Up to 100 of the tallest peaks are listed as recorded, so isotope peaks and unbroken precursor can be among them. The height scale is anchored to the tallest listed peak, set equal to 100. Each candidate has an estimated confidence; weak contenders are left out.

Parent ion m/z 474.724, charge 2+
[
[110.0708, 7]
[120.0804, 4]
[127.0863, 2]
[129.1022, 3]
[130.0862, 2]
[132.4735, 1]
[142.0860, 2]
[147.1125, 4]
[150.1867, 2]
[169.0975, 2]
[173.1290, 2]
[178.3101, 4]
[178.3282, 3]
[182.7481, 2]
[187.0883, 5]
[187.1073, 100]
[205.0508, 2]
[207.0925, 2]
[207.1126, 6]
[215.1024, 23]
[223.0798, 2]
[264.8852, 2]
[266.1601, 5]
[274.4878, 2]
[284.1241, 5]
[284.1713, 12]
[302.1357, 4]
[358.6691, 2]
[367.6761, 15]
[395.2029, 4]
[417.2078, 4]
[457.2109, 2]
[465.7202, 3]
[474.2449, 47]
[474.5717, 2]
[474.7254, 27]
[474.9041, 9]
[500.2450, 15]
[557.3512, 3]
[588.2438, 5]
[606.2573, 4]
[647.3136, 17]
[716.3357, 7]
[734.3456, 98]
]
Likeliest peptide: DVSFSEHK (very high)
PTMs: none
Share of listed intensity explained: 76%
Measured neutral mass: 947.433 Da
Stretches of unproven order: S5-E6
Fragment annotation:
147.1125 → y1
284.1713 → y2
500.2450 → y4
647.3136 → y5
734.3456 → y6
367.6761 → y6 2+
417.2078 → y7 2+
215.1024 → b2
302.1357 → b3
129.1022 → y1-H2O
130.0862 → y1-NH3
266.1601 → y2-H2O
395.2029 → y3-H2O
716.3357 → y6-H2O
358.6691 → y6-H2O 2+
284.1241 → b3-H2O
187.1073 → a2
465.7202 → p-H2O 2+
474.7254 → p 2+
110.0708 → immonium H
120.0804 → immonium F

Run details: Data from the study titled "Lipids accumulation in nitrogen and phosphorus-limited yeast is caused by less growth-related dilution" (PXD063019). The study's record names Yarrowia lipolytica and Rhodotorula toruloides. Sample details: strain: IFO0880; material: cells; method: label-free data-dependent acquisition, Orbitrap Fusion Lumos. Proteins were subjected to digestion with trypsin. How were the ions fragmented? By HCD.